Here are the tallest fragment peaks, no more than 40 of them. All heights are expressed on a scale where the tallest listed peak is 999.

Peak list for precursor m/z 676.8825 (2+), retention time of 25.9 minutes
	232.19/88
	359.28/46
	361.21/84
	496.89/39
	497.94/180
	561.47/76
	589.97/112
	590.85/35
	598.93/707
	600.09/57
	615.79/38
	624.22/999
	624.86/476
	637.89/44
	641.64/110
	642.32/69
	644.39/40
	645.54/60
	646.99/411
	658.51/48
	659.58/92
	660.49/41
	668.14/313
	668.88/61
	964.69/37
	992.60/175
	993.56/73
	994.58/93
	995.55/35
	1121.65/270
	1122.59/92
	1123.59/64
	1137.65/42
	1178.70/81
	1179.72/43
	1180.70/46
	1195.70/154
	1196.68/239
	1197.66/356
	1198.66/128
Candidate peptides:
  (tmt)-EFK(tmt)EEGR 85%
Modified residues: a TMT 6/10/11-plex tag on the N-terminus and a TMT 6/10/11-plex tag on K3; Formula: C54[13C]8H99N13[15N]2O18; Calculated monoisotopic mass: 1351.7502 Da; Matched intensity: 30%; Bond coverage: 4 of 6; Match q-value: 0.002; Taxon: Homo sapiens; Order not fixed by the main ion series: F2-E4
Peak labels:
232.19  y2
359.28  b1
361.21  y3
496.89  b4++
497.94  y6++
561.47  b5++
589.97  b6++
668.14  p-H2O++
964.69  a4
992.60  b4
993.56  b4 isotope
994.58  y6
995.55  y6 isotope
1121.65  b5
1122.59  b5 isotope
1178.70  b6
1179.72  b6 isotope

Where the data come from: The sample was taken from Homo sapiens. Conditions of this sample: material: GFP-trap pulldown from cultured cells; treatment: GFP-trap pull-down; method: TMT 10plex, high-pH fractionated, SPS-MS3, Proteome Discoverer result file. The protein sample was treated with trypsin for digestion. The data were collected using CID fragmentation. Fragments were measured at unit resolution, so match them within 0.5 m/z.